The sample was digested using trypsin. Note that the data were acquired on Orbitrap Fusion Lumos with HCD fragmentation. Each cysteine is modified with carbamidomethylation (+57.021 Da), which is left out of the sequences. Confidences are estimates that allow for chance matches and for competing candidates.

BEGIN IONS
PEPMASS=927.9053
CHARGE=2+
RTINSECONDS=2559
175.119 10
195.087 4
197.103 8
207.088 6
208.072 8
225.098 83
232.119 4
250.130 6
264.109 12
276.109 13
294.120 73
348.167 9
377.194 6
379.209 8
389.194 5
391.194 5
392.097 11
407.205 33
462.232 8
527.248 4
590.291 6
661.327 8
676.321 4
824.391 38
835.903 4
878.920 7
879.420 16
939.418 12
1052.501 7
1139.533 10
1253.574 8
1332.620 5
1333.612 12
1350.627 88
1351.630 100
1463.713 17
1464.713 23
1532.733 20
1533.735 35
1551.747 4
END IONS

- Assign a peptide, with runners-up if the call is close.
  SHS(+79.97)LPNSLDYAQASER
Est. probability: 0.99

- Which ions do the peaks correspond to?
  1351.630	y12 isotope
1350.627	y12
225.098	b2
294.120	b3-H3PO4
824.391	y7
1533.735	y14-H3PO4 isotope
407.205	b4-H3PO4
1464.713	y13 isotope
1532.733	y14-H3PO4
1463.713	y13
939.418	y8
1333.612	y12-NH3
392.097	b3
1139.533	y10
175.119	y1
1253.574	y11
197.103	a2
462.232	y4
661.327	y6
1052.501	y9
878.920	precursor-H3PO4++
207.088	b2-H2O
590.291	y5
391.194	y3
1332.620	y12-H2O
527.248	internal PNSLD